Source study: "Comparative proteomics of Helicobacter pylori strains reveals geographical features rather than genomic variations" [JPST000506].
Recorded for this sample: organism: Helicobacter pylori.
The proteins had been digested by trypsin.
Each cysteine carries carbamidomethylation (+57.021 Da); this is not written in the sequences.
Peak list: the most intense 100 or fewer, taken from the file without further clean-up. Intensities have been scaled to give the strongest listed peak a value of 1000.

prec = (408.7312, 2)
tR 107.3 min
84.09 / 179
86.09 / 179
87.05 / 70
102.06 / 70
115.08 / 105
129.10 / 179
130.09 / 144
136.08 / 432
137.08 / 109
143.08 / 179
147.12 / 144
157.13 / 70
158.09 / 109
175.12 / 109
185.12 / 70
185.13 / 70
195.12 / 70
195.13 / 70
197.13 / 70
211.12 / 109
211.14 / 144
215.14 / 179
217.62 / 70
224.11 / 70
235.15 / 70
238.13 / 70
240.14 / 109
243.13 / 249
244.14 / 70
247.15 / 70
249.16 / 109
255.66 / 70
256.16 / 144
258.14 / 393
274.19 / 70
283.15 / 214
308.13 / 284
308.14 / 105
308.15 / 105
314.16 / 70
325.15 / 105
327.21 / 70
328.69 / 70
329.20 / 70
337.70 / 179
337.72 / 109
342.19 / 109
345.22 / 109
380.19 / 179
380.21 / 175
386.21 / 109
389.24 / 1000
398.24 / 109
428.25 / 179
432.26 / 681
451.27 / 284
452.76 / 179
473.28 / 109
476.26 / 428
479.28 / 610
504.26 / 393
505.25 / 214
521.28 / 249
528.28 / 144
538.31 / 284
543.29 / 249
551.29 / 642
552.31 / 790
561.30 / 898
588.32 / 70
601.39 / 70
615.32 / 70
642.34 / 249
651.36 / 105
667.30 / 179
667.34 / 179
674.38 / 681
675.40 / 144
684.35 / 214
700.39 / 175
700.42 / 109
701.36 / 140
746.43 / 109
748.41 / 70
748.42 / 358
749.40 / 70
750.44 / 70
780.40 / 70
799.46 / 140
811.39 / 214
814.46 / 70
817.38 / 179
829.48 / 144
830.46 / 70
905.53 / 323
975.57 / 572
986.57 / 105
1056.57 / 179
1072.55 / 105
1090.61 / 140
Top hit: AALESAVR (0.99)
PTMs: none
Protein: Enoyl-[acyl-carrier-protein] reductase [NADH] FabI (fabI, O24990)
Protein positions: 163-170
Species: Helicobacter pylori
Order taken from the database: none
Peak identities:
- 86.09: immonium L/I
- 102.06: immonium E
- 115.08: a2+
- 143.08: b2+
- 158.09: y1-NH3+
- 175.12: y1+
- 240.14: internal SAV-H2O
- 256.16: b3+
- 258.14: internal SAV
- 274.19: y2+
- 328.69: y6-H2O++
- 337.70: y6++
- 345.22: y3+
- 432.26: y4+
- 543.29: b6+
- 561.30: y5+
- 642.34: b7+
- 674.38: y6+